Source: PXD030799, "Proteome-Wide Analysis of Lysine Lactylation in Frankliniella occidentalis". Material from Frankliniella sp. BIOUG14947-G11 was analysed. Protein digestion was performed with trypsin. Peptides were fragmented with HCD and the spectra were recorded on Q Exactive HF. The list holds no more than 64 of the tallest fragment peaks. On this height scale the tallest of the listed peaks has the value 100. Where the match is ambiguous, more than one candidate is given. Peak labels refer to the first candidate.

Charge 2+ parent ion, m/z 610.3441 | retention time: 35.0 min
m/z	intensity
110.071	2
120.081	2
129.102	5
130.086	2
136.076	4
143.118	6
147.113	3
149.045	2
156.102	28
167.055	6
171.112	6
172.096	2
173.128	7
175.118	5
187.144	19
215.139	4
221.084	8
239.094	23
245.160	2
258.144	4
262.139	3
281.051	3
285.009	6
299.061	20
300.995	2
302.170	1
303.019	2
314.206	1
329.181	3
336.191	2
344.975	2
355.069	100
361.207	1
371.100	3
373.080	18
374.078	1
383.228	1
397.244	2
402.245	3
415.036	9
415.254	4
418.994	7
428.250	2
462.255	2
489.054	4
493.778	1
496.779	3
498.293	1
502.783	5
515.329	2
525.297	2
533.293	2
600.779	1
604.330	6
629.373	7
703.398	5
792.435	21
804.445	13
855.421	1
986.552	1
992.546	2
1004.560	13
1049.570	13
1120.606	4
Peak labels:
- 175.118: y1 +R
- 402.245: y3 +QV
- 515.329: y4 +L
- 629.373: y5 +N
- 792.435: y6 +Y
- 992.546: y7 +K[+72.0211]
- 496.779: y7++
- 1049.570: y8 +G
- 1120.606: y9 +A
- 171.112: b2 +VA
- 428.250: b4 +GK[+72.0211]
- 143.118: a2
- 136.076: immonium Y
What it could be: {"VAGK[+72.0211]YNLQVR": "highly likely"}
PTMs: lactylation on K4 | Monoisotopic mass: 1218.6721 Da | Share of listed intensity explained: 17% | Bonds covered: 8 of 9 | Termini: one end was not made by the enzyme | Order not fixed by the main ion series: Q8-V9